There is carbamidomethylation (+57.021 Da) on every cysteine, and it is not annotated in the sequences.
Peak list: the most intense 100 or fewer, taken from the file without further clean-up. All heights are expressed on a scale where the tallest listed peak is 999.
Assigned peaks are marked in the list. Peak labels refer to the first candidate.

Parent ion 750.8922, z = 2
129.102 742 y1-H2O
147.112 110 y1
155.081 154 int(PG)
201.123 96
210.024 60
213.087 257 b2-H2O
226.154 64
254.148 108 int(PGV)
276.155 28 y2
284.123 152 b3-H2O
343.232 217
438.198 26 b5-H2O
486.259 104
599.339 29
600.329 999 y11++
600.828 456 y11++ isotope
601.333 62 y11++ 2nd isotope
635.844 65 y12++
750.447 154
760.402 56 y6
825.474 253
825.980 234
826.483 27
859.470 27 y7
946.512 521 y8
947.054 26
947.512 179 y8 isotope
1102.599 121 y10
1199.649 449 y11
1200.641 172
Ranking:
1) ETAPGVSVEEIIEK - 99%
PTMs: none
Calculated mass: 1499.7719 Da
Bonds covered: 8 of 13
Protein's organism: Pseudomonas putida
Neutral mass: 1499.770 Da

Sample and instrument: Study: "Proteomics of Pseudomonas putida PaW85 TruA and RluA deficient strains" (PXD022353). The biological source of the sample is Pseudomonas putida KT2440. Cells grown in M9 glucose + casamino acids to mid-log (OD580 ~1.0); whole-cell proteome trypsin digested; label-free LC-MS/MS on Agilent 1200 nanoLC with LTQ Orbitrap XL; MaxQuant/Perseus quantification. Sample conditions: strain: PaW85 (KT2440 isogenic); material: whole cells; genotype: rluA deletion; medium: M9 glucose + casamino acids; time: mid-log phase. Digestion protease: trypsin. Data acquired on LTQ Orbitrap XL.